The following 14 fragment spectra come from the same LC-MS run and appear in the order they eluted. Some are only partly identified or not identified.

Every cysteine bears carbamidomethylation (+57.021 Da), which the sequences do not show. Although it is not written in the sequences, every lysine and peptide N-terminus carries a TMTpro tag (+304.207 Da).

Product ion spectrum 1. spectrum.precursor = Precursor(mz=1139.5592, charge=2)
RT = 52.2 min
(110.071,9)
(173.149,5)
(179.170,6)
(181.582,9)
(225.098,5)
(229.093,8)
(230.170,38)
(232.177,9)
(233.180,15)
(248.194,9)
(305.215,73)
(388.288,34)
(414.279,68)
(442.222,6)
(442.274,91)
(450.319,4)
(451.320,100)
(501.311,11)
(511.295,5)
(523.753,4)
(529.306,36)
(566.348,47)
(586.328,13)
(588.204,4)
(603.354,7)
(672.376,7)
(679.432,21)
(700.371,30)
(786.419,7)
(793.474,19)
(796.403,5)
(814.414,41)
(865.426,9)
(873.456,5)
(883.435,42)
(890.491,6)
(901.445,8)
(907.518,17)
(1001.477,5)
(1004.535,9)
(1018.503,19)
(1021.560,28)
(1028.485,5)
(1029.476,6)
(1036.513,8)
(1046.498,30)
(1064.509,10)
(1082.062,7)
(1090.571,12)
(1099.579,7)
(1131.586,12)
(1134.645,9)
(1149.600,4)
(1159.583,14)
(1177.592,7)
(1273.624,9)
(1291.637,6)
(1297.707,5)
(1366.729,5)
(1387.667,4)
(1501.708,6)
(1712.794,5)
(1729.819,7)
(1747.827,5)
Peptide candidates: {"HSGNNS(+79.97)YINNNLDK": "99%"}
Bonds covered: 13 of 13
Identified fragments: 110.071 [imm H], 229.093 [internal-NN], 305.215 [intact tag], 414.279 [a1], 442.274 [b1], 451.320 [y1], 501.311 [a2], 511.295 [b2-H2O], 523.753 [b7-H3PO4++], 529.306 [b2], 566.348 [y2], 586.328 [b3], 672.376 [a4], 679.432 [y3], 700.371 [b4], 786.419 [a5], 793.474 [y4], 796.403 [b5-H2O], 814.414 [b5], 883.435 [b6-H3PO4], 890.491 [y5-NH3], 907.518 [y5], 1004.535 [y6-NH3], 1021.560 [y6], 1046.498 [b7-H3PO4], 1090.571 [precursor-H3PO4++], 1134.645 [y7], 1159.583 [b8-H3PO4], 1273.624 [b9-H3PO4], 1297.707 [y8], 1366.729 [y9-H3PO4], 1387.667 [b10-H3PO4], 1501.708 [b11-H3PO4], 1729.819 [b13-H3PO4]

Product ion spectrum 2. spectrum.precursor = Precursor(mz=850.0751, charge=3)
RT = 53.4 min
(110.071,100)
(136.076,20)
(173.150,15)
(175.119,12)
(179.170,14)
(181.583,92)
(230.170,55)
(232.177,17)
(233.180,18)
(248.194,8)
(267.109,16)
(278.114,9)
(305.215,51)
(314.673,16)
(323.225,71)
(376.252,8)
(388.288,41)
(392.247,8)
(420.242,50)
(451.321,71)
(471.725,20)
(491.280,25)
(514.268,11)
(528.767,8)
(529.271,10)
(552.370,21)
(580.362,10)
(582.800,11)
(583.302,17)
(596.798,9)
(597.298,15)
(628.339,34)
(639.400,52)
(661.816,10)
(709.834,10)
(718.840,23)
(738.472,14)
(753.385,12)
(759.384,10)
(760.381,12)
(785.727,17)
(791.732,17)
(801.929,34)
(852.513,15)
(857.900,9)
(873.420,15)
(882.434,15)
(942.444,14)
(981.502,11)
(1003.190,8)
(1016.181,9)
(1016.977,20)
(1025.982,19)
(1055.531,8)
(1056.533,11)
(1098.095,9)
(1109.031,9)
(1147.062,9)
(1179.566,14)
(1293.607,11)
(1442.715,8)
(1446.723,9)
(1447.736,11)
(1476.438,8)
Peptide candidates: {"DAHMNS(+79.97)LHENYNVSTK": "99%"}
Bonds covered: 10 of 15
Identified fragments: 110.071 [imm H], 136.076 [imm Y], 305.215 [intact tag], 314.673 [b3++], 392.247 [a1], 420.242 [b1], 451.321 [y1], 471.725 [b6-H3PO4++], 491.280 [b2], 552.370 [y2], 596.798 [b8-H3PO4++], 628.339 [b3], 639.400 [y3], 738.472 [y4], 759.384 [b4], 852.513 [y5], 873.420 [b5], 942.444 [b6-H3PO4], 1055.531 [b7-H3PO4]

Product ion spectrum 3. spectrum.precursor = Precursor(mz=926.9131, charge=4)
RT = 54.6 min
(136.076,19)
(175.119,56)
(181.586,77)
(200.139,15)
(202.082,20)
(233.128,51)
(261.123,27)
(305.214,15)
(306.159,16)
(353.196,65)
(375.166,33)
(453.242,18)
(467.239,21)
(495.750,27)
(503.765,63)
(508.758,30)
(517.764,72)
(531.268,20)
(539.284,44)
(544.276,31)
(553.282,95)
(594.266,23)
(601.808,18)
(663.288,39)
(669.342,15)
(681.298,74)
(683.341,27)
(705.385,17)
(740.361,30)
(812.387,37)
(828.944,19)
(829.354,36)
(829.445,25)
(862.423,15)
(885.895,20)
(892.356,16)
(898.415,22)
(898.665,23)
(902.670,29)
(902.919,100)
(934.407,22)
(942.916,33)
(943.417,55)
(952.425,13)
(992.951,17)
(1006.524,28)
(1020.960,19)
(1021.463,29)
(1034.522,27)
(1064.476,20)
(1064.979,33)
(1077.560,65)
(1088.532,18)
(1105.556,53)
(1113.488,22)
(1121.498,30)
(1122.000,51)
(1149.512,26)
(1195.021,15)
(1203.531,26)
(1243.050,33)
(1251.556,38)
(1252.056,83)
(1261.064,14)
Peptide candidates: {"REDNNTAPYNSGVNLSSSSNFRNDS(+79.97)SSNMR": "30%", "REDNNTAPYNSGVNLSS(+79.97)SSNFRNDSSSNMR": "20%", "REDNNTAPYNSGVNLSSS(+79.97)SNFRNDSSSNMR": "15%", "REDNNTAPYNSGVNLSSSS(+79.97)NFRNDSSSNMR": "15%"}
The site of the modification is ambiguous.
Identified fragments, taking the likeliest candidate: 136.076 [imm Y], 175.119 [y1], 202.082 [internal-NS], 233.128 [internal-PY-CO], 261.123 [internal-PY], 305.214 [intact tag], 306.159 [y2], 353.196 [b3++], 375.166 [internal-PYN], 467.239 [b5++], 508.758 [b6-H2O++], 517.764 [b6++], 544.276 [b7-H2O++], 553.282 [b7++], 594.266 [y5], 601.808 [b8++], 663.288 [y6-H3PO4], 683.341 [b9++], 705.385 [b3], 740.361 [b10++], 812.387 [b12++], 829.354 [y15-H3PO4++], 885.895 [y16-H3PO4++], 892.356 [y8-H3PO4], 942.916 [y17-H3PO4++], 943.417 [y17-H3PO4++ isotope], 1006.524 [a6], 1020.960 [y19-H3PO4++], 1021.463 [y19-H3PO4++ isotope], 1034.522 [b6], 1064.476 [y20-H3PO4++], 1064.979 [y20-H3PO4++ isotope], 1077.560 [a7], 1088.532 [b7-NH3], 1105.556 [b7], 1121.498 [y21-H3PO4++], 1122.000 [y21-H3PO4++ isotope], 1251.556 [y23-H3PO4++], 1252.056 [y23-H3PO4++ isotope]

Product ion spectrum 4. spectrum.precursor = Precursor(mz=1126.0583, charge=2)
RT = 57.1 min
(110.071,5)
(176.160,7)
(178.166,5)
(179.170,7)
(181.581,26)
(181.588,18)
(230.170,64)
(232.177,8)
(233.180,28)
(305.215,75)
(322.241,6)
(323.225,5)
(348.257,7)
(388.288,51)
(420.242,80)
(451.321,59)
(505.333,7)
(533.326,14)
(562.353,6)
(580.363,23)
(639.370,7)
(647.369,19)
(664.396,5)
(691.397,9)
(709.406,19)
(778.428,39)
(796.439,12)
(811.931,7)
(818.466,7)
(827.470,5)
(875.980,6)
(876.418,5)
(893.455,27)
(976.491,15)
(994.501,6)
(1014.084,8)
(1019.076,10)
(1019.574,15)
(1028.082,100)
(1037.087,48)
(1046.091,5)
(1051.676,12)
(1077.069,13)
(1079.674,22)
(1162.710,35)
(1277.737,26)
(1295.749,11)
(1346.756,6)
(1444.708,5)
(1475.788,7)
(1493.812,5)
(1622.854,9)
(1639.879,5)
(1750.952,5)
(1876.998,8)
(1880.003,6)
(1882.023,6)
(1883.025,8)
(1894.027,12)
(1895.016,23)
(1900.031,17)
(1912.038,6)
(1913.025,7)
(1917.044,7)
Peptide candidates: {"DINKT(+79.97)DS(+79.97)EEK": "99%"}
Bonds covered: 7 of 9
Identified fragments: 305.215 [intact tag], 420.242 [b1], 451.321 [y1], 505.333 [a2], 533.326 [b2], 562.353 [y2-H2O], 580.363 [y2], 639.370 [b6-H3PO4++], 647.369 [b3], 691.397 [y3-H2O], 709.406 [y3], 778.428 [y4-H3PO4], 893.455 [y5-H3PO4], 1051.676 [a4], 1077.069 [precursor-H3PO4++], 1079.674 [b4], 1162.710 [b5-H3PO4], 1277.737 [b6-H3PO4]

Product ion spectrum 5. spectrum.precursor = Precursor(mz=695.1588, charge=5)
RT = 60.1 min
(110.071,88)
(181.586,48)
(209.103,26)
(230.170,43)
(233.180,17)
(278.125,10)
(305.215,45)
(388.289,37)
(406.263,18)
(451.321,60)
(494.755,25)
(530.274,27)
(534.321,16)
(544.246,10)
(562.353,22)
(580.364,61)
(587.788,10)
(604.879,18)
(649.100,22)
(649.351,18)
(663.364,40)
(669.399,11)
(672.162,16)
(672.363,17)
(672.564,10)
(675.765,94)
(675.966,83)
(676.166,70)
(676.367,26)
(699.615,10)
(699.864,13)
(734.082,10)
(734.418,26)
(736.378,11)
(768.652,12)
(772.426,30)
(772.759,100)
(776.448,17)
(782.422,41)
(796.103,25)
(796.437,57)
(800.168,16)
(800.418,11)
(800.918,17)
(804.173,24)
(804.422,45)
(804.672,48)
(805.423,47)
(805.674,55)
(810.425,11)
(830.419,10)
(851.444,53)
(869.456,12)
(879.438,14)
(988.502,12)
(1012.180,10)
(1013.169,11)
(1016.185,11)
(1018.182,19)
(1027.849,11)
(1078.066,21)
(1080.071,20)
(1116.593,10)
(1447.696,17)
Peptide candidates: {"TQELKEEGKEDDAHS(+79.97)SDEK": "95%"}
Bonds covered: 12 of 18
Identified fragments: 110.071 [imm H], 305.215 [intact tag], 406.263 [b1], 451.321 [y1], 494.755 [y6-H3PO4++], 530.274 [y7-H3PO4++], 534.321 [b2], 562.353 [y2-H2O], 580.364 [y2], 587.788 [y8-H3PO4++], 604.879 [b5++], 663.364 [b3], 669.399 [b6++], 734.082 [b11+++], 772.426 [b12+++], 776.448 [b4], 782.422 [y4], 796.103 [b13+++], 796.437 [b13+++ isotope], 851.444 [y5-H3PO4], 988.502 [y6-H3PO4]

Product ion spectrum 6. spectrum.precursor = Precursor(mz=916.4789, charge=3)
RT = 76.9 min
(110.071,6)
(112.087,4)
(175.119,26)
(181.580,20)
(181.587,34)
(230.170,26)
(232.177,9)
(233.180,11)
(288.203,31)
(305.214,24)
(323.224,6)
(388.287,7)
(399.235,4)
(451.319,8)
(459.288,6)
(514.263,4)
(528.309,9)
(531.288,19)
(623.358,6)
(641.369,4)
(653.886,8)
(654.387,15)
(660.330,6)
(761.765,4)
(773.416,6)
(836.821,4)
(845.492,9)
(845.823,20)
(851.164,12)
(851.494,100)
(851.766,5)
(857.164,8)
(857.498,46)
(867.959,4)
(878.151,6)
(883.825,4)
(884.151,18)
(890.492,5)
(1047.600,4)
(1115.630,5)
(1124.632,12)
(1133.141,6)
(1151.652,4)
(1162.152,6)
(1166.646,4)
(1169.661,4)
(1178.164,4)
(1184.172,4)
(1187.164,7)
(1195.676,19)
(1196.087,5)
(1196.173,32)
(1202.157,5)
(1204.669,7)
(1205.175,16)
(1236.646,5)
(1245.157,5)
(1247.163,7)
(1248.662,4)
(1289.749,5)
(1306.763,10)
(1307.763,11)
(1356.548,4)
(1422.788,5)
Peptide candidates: {"PGS(+79.97)TKS(+79.97)DTKLENEIR": "55%", "PGS(+79.97)T(+79.97)KSDTKLENEIR": "40%"}
The site of the modification is ambiguous.
Identified fragments, taking the likeliest candidate: 112.087 [imm R-NH3], 175.119 [y1], 288.203 [y2], 305.214 [intact tag], 399.235 [y3-H2O], 459.288 [b2], 514.263 [y4-NH3], 528.309 [b3-H3PO4], 531.288 [y4], 653.886 [y8++], 660.330 [y5], 773.416 [y6], 883.825 [precursor-H3PO4+++], 1306.763 [y8], 1307.763 [y8 isotope]

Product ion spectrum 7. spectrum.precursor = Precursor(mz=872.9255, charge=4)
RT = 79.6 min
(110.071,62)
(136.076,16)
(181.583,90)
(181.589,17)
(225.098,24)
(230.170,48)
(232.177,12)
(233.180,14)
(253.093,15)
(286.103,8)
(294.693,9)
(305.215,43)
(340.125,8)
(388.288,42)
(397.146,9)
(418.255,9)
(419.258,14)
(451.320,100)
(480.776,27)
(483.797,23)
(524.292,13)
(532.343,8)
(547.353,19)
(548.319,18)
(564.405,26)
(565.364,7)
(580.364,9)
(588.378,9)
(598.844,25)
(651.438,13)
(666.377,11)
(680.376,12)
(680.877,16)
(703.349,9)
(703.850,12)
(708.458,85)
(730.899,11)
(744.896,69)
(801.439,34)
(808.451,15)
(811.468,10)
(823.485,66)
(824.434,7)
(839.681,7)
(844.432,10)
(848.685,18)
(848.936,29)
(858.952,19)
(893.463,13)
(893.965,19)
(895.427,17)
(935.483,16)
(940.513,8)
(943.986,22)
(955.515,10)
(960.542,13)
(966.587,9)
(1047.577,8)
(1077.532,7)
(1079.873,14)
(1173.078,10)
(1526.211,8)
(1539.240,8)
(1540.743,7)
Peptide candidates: {"NKDETYEIDS(+79.97)TVENDSHDGSLK": "90%", "NKDETYEIDST(+79.97)VENDSHDGSLK": "5%"}
The site of the modification is ambiguous.
Bonds covered: 16 of 21
Identified fragments, taking the likeliest candidate: 110.071 [imm H], 136.076 [imm Y], 225.098 [internal-SH], 253.093 [internal-HD], 305.215 [intact tag], 340.125 [internal-DSH], 397.146 [internal-SHDG], 419.258 [b1], 451.320 [y1], 480.776 [y6++], 483.797 [b3++], 524.292 [y7++], 548.319 [b4++], 564.405 [y2], 598.844 [b5++], 651.438 [y3], 680.376 [b6++], 680.877 [b6++ isotope], 703.349 [y10++], 703.850 [y10++ isotope], 708.458 [y4], 744.896 [b7++], 801.439 [b8++], 823.485 [y5], 858.952 [b9++], 893.463 [b10-H3PO4++], 893.965 [b10-H3PO4++ isotope], 895.427 [y14-H3PO4++], 943.986 [b11-H3PO4++], 960.542 [y6], 966.587 [b3], 1047.577 [y7]

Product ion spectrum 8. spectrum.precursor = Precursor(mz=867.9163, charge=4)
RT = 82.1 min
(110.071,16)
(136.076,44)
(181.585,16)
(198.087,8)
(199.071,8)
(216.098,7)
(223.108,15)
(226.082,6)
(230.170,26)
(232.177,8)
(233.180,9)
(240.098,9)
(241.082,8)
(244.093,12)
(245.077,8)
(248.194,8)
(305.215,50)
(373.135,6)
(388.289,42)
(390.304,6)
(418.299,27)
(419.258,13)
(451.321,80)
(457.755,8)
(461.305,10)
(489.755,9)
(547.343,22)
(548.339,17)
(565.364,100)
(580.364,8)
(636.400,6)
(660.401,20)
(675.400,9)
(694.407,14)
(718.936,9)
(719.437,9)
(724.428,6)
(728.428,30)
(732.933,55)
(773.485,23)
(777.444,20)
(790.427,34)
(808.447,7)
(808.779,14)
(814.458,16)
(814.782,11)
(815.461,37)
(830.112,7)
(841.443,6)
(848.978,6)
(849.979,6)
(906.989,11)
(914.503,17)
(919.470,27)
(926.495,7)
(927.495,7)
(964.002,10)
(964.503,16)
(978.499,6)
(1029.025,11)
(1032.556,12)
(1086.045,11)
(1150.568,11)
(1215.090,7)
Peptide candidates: {"LEQDELKYS(+79.97)DDENEEQSYNK": "65%", "LEQDEIKYS(+79.97)DDENEEQSYNK": "35%"}
I/L variants: identical fragment masses.
Identified fragments, taking the likeliest candidate: 136.076 [imm Y], 198.087 [internal-QS-H2O], 216.098 [internal-QS], 244.093 [internal-QD], 245.077 [internal-DE], 305.215 [intact tag], 373.135 [internal-EQD], 390.304 [a1], 418.299 [b1], 451.321 [y1], 547.343 [b2], 548.339 [y2-NH3], 565.364 [y2], 675.400 [b3], 728.428 [y3], 732.933 [b7++], 790.427 [b4], 814.458 [b8++], 815.461 [y4], 848.978 [b9-H3PO4++], 919.470 [b5], 926.495 [y5-NH3], 927.495 [y5-NH3 isotope], 964.002 [b11-H3PO4++], 964.503 [b11-H3PO4++ isotope], 1032.556 [b6]

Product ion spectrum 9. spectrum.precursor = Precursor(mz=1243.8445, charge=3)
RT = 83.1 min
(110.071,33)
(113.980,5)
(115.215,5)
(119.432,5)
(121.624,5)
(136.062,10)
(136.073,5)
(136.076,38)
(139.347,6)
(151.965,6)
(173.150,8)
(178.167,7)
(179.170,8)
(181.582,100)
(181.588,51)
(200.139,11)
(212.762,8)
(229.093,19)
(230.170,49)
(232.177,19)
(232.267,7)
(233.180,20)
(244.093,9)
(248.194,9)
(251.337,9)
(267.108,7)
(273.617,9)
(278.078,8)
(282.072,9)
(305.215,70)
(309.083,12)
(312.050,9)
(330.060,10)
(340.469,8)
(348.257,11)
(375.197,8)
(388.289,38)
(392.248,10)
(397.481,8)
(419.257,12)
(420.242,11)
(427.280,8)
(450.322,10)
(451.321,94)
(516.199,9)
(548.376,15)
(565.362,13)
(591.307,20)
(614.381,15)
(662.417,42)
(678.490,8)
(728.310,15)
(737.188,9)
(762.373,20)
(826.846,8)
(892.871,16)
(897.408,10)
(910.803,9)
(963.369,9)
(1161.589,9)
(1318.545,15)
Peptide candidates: {"DNNNYYDDHMNM(+15.99)ILT(+79.97)S(+79.97)NECNEPNK": "50%", "DNNNYYDDHM(+15.99)NMILT(+79.97)S(+79.97)NECNEPNK": "35%"}
The site of the modification is ambiguous.
Identified fragments, taking the likeliest candidate: 110.071 [imm H], 136.076 [imm Y], 305.215 [intact tag], 392.248 [a1], 420.242 [b1], 451.321 [y1], 565.362 [y2], 662.417 [y3], 728.310 [b9++], 762.373 [b4], 1318.545 [b8]

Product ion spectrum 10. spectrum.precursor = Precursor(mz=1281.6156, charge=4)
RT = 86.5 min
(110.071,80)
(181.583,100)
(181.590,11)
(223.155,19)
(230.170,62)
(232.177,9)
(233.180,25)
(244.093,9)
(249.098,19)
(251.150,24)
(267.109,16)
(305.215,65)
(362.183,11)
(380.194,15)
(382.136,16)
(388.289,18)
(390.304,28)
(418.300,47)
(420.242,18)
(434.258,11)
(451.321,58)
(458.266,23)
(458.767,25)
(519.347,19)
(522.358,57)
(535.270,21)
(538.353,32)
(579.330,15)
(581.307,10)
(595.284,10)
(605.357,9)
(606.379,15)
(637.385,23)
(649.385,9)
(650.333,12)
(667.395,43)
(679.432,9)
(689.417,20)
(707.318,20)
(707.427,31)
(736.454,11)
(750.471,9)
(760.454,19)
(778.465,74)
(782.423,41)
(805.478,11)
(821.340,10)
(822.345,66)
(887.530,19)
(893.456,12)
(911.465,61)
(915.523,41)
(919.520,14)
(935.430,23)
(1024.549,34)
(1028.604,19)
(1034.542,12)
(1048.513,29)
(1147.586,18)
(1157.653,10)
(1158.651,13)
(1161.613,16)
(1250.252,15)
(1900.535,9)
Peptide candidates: {"ITSTAHLENNTNNQGNGKDEYAS(+79.97)DTLLQDEHLEDESK": "40%", "ITSTAHLENNT(+79.97)NNQGNGKDEYASDTLLQDEHLEDESK": "30%", "ITSTAHLENNTNNQGNGKDEYASDT(+79.97)LLQDEHLEDESK": "20%"}
The site of the modification is ambiguous.
Identified fragments, taking the likeliest candidate: 110.071 [imm H], 223.155 [internal-HL-CO], 244.093 [internal-EN], 249.098 [internal-EH-H2O], 251.150 [internal-HL], 267.109 [internal-EH], 305.215 [intact tag], 362.183 [internal-HLE-H2O], 380.194 [internal-HLE], 382.136 [internal-DEH], 390.304 [a1], 418.300 [b1], 451.321 [y1], 458.266 [b6++], 458.767 [b6++ isotope], 519.347 [b2], 538.353 [y2], 579.330 [b8++], 581.307 [y7++], 605.357 [internal-GKD], 606.379 [b3], 649.385 [y3-H2O], 667.395 [y3], 679.432 [a4], 689.417 [b4-H2O], 707.427 [b4], 750.471 [a5], 760.454 [b5-H2O], 778.465 [b5], 782.423 [y4], 887.530 [a6], 893.456 [y5-H2O], 911.465 [y5], 915.523 [b6], 1024.549 [y6], 1028.604 [b7], 1157.653 [b8], 1158.651 [b8 isotope], 1161.613 [y7]

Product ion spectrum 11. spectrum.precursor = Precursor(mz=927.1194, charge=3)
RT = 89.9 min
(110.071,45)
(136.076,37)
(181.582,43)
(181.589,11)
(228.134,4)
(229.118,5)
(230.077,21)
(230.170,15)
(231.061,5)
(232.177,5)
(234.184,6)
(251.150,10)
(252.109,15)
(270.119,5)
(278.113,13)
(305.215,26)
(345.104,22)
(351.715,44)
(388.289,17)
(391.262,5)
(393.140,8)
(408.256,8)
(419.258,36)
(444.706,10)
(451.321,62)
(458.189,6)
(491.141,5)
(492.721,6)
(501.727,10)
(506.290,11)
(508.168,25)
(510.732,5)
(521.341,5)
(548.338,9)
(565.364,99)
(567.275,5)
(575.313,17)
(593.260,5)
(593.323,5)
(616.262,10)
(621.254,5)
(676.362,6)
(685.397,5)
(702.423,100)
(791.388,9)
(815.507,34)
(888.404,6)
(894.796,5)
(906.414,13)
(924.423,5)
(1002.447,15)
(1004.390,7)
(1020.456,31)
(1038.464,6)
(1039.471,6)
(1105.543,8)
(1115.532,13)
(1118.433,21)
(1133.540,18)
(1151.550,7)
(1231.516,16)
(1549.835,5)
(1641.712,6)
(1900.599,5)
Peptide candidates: {"NSST(+79.97)DDNIYNDDILIHNK": "85%", "NSS(+79.97)TDDNIYNDDILIHNK": "10%"}
The site of the modification is ambiguous.
Bonds covered: 11 of 17
Identified fragments, taking the likeliest candidate: 110.071 [imm H], 136.076 [imm Y], 228.134 [internal-NI], 229.118 [internal-DI], 230.077 [internal-DN], 231.061 [internal-DD], 251.150 [internal-IH], 252.109 [internal-HN], 278.113 [internal-YN], 305.215 [intact tag], 345.104 [internal-DDN], 351.715 [y3++], 391.262 [a1], 393.140 [internal-YND], 408.256 [y4++], 419.258 [b1], 451.321 [y1], 458.189 [internal-DDNI], 506.290 [b2], 508.168 [internal-YNDD], 521.341 [y6++], 548.338 [y2-NH3], 565.364 [y2], 575.313 [b3-H2O], 593.323 [b3], 676.362 [b4-H3PO4], 685.397 [y3-NH3], 702.423 [y3], 791.388 [b5-H3PO4], 815.507 [y4], 906.414 [b6-H3PO4], 1004.390 [b6], 1020.456 [b7-H3PO4], 1118.433 [b7], 1133.540 [b8-H3PO4], 1231.516 [b8]

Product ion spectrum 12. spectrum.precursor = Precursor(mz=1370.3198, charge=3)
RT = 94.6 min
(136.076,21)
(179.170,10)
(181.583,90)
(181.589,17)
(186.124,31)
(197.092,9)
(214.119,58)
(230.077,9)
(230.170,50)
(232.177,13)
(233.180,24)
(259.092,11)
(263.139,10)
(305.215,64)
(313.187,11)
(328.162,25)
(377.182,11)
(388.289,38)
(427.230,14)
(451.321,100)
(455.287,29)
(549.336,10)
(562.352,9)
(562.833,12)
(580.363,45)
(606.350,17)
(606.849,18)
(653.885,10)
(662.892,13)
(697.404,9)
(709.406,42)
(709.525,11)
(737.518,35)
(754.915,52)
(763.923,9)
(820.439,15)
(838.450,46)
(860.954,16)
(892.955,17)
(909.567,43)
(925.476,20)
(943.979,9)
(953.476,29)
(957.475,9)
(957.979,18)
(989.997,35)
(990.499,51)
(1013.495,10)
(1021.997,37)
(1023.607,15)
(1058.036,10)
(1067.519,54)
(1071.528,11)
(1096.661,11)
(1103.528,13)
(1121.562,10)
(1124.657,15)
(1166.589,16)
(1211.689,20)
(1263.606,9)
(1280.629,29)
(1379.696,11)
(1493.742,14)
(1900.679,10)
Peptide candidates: {"KGDNTSLS(+79.97)DM(+15.99)EEEYVNVNVNVNDEEEK": "99%"}
Bonds covered: 16 of 26
Identified fragments: 136.076 [imm Y], 186.124 [internal-VN-CO], 214.119 [internal-VN], 230.077 [internal-DN], 259.092 [internal-EE], 263.139 [internal-YV], 305.215 [intact tag], 313.187 [internal-VNV], 328.162 [internal-NVN], 377.182 [internal-YVN], 427.230 [internal-VNVN], 451.321 [y1], 455.287 [b3++], 562.352 [y2-H2O], 562.833 [b5++], 580.363 [y2], 606.350 [b6++], 606.849 [b6++ isotope], 653.885 [b7-H2O++], 662.892 [b7++], 697.404 [b8-H3PO4++], 709.406 [y3], 709.525 [a1], 737.518 [b1], 754.915 [b9-H3PO4++], 820.439 [y4-H2O], 838.450 [y4], 892.955 [b11-H3PO4++], 909.567 [b3], 953.476 [y5], 957.475 [b12-H3PO4++], 957.979 [b12-H3PO4++ isotope], 1021.997 [b13-H3PO4++], 1023.607 [b4], 1067.519 [y6], 1096.661 [a5], 1103.528 [b14-H3PO4++], 1124.657 [b5], 1166.589 [y7], 1211.689 [b6], 1263.606 [y8-NH3], 1280.629 [y8], 1379.696 [y9], 1493.742 [y10]

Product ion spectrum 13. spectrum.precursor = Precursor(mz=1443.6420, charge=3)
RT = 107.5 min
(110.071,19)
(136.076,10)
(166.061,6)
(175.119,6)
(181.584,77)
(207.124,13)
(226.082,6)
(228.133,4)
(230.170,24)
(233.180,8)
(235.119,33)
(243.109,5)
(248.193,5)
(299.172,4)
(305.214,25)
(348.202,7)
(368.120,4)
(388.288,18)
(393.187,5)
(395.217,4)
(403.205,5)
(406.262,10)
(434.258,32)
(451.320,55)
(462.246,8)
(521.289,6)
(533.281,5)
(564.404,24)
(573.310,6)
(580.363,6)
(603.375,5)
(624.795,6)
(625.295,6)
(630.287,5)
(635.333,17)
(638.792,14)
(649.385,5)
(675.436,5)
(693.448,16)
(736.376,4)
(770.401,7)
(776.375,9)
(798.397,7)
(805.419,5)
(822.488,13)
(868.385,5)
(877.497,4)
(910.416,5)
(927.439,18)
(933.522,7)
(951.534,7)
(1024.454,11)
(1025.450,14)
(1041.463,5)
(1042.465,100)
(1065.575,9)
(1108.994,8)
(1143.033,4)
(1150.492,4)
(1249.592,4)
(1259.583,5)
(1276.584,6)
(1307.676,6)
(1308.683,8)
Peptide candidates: {"ESNYEDPHLNACLS(+79.97)DS(+79.97)NIDGVNINQNEEELK": "90%"}
Bonds covered: 14 of 30
Identified fragments: 110.071 [imm H], 136.076 [imm Y], 207.124 [internal-PH-CO], 228.133 [internal-LN], 235.119 [internal-PH], 243.109 [internal-NQ], 299.172 [internal-LNA], 305.214 [intact tag], 348.202 [internal-PHL], 406.262 [a1], 434.258 [b1], 451.320 [y1], 462.246 [internal-PHLN], 521.289 [b2], 533.281 [internal-PHLNA], 564.404 [y2], 635.333 [b3], 638.792 [b8++], 675.436 [y3-H2O], 693.448 [y3], 770.401 [a4], 798.397 [b4], 822.488 [y4], 910.416 [b5-NH3], 927.439 [b5], 933.522 [y5-H2O], 951.534 [y5], 1024.454 [b6-H2O], 1025.450 [b6-H2O isotope], 1042.465 [b6], 1065.575 [y6], 1276.584 [b8], 1307.676 [y8], 1308.683 [y8 isotope]

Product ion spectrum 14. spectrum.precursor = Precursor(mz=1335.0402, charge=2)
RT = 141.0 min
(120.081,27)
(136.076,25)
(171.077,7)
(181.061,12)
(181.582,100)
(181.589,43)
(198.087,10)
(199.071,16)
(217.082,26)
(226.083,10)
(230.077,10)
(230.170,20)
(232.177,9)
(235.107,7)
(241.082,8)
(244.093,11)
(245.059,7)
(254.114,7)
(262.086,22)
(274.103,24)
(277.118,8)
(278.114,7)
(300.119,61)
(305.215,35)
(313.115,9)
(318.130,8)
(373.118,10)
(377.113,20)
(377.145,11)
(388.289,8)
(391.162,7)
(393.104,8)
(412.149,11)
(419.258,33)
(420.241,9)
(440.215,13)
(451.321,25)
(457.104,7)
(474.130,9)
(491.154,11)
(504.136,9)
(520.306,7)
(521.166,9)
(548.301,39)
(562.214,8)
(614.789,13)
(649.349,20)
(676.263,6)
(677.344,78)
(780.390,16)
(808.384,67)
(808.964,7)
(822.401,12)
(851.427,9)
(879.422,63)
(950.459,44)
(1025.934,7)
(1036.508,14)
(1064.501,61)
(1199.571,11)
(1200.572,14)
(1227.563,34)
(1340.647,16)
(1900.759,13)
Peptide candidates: {"NEEMAANYLFENM(+15.99)NDFTS(+79.97)E": "85%", "NEEMAANYLFENM(+15.99)NDFT(+79.97)SE": "10%"}
The site of the modification is ambiguous.
Bonds covered: 9 of 18
Identified fragments, taking the likeliest candidate: 120.081 [imm F], 136.076 [imm Y], 217.082 [y2-H3PO4], 226.083 [internal-EN-H2O], 230.077 [internal-ND], 244.093 [internal-EN], 262.086 [internal-NM(+15.99)], 277.118 [internal-FE], 278.114 [internal-NY], 305.215 [intact tag], 318.130 [y3-H3PO4], 377.113 [internal-M(+15.99)ND], 377.145 [internal-NDF], 391.162 [internal-FEN], 419.258 [b1], 491.154 [internal-NM(+15.99)ND], 520.306 [a2], 548.301 [b2], 649.349 [a3], 677.344 [b3], 780.390 [a4], 808.384 [b4], 851.427 [a5], 879.422 [b5], 950.459 [b6], 1036.508 [a7], 1064.501 [b7], 1199.571 [a8], 1200.572 [a8 isotope], 1227.563 [b8], 1340.647 [b9]

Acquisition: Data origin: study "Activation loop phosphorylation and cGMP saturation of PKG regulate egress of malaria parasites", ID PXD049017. The sample is from Plasmodium falciparum 3D7. The study examines how stimulation loop phosphorylation (T695) and cGMP binding regulate the Plasmodium falciparum cGMP-dependent protein kinase PKG during egress. Schizonts from a PKG-GFP control line and rapamycin-treated T695A and T695E mutant lines were synchronised with compound 2, released for 15 minutes, and profiled by TMTpro 18-plex phosphoproteomics. All conditions are mixed in each run. Saponin-lysed schizonts, urea extraction, LysC/trypsin digestion, TMTpro 18-plex labelling, SMOAC (TiO2 and Fe-NTA) phosphopeptide enrichment, high-pH reversed-phase fractionation; nanoLC on 50 cm EASY-Spray column, Orbitrap DDA with HCD MS2 and SPS MS3. Recorded for this sample: strain: 3D7; material: schizonts; treatment: compound 2 for 2 h then washout for 15 min; extract: phosphopeptides (SMOAC TiO2 and Fe-NTA), high pH reversed-phase fraction; tmt mix: PKG-GFP control, pkg T695A and pkg T695E lines (rapamycin treated), 3 biological x 2 technical replicates; fraction: 4. Enzymatic digestion was performed using trypsin. Run on Orbitrap Eclipse, fragmented with HCD.